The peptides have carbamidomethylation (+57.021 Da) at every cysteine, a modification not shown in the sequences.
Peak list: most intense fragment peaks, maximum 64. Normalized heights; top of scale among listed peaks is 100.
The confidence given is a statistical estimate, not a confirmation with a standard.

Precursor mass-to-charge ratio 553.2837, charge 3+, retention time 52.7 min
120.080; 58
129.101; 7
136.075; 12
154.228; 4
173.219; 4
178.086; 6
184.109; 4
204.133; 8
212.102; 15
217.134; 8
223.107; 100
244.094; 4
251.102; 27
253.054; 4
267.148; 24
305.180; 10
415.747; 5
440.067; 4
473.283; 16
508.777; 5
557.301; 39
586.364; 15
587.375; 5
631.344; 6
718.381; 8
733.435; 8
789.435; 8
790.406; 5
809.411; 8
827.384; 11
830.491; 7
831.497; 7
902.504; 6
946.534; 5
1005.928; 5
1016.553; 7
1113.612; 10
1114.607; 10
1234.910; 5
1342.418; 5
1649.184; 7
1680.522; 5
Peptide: unknown
Observed mass: 1656.829 Da

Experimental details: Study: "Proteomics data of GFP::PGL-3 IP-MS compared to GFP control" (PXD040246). Species: Caenorhabditis elegans. The sample: material: embryos; treatment: heat stress (26 °C); extract: GFP-Trap immunoprecipitation. The digestion used trypsin. For these measurements the instrument was Orbitrap Exploris 480 and fragmentation was done by HCD.